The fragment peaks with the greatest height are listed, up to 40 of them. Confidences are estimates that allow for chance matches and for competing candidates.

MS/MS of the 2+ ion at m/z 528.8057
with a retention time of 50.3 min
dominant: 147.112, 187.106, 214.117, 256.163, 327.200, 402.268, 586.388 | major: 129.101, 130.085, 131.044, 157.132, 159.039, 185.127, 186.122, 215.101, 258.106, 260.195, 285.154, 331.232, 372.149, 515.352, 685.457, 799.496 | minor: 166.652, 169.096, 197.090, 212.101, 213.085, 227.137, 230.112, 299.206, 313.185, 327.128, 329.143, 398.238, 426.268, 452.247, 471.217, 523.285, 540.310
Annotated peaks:
129.101 → y1-18
130.085 → y1-17
131.044 → a1
147.112 → y1
157.132 → internal-AI-28
159.039 → b1
185.127 → internal-AI
186.122 → internal-VN-28
214.117 → internal-VN
230.112 → a2
256.163 → internal-AIA
258.106 → b2
260.195 → y2
285.154 → internal-NVA
313.185 → internal-VNV
327.200 → internal-AIAA
331.232 → y3
372.149 → b3
398.238 → internal-NVAI
402.268 → y4
471.217 → b4
515.352 → y5
586.388 → y6
685.457 → y7
799.496 → y8
Possible peptides:
#1 (carb)-DVNVAIAAIK - firm, 99%
PTMs: carbamylation on the N-terminus; Calculated monoisotopic mass: 1055.5975 Da; Error: -0.6 ppm; Bond coverage: 9 of 9; Species: Homo sapiens; Neutral mass: 1055.597 Da

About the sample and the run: The sample under study is from Homo sapiens. Sample conditions: clinical group: histologically normal; time: adult; material: platelets; extract: basic reversed-phase peptide fractionation; method: basic reversed-phase fractionation, LTQ Orbitrap Velos; fraction: 08. The protease here was trypsin. Fragmentation type: HCD.